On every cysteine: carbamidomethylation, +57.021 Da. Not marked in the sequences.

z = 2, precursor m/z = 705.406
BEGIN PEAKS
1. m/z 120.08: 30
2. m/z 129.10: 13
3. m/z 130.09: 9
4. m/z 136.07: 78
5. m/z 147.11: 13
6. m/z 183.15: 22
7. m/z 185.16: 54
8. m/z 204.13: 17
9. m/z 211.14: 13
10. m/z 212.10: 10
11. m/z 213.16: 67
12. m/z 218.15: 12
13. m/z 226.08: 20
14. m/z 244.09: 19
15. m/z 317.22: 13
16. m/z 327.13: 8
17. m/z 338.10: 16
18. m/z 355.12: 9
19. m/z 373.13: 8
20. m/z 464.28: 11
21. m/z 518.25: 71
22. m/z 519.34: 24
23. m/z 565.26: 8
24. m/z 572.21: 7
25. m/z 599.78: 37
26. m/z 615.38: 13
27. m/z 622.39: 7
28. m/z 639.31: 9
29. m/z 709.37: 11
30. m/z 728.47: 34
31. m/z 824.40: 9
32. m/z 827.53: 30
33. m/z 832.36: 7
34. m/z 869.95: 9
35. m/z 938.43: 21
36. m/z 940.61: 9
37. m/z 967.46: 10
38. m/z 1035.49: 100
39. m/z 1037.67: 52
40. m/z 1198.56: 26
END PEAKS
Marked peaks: 147.11 y1 +K, 218.15 y2 +A, 317.22 y3 +V, 615.38 y6 +QAV, 728.47 y7 +L, 827.53 y8 +V, 940.61 y9 +I, 1037.67 y10 +P, 519.34 y10 2+, 244.09 b2 +EN, 373.13 b3 +E, 129.10 y1-H2O, 130.09 y1-NH3, 226.08 b2-H2O, 355.12 b3-H2O, 565.26 b5-H2O, 622.39 int(PIVLQA)
Best candidate: ENEPIVLQAVVAK (confidence 99%)
Chemical formula: C63H108N16O20 | Cleavages seen: 9 of 12 | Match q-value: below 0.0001 | From protein: Tubulin polyglutamylase ttll-5 (ttll-5, E9P886) | Position in protein: 716-728 | Residues the ladder does not order: E1-N2, Q8-V10

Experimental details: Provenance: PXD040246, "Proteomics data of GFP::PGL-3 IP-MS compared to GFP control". This sample is of Caenorhabditis elegans origin. The sample: material: embryos; treatment: heat stress (26 °C); extract: GFP-Trap immunoprecipitation. Enzyme: trypsin. The mass spectrometer used was Orbitrap Exploris 480, with HCD as the fragmentation method.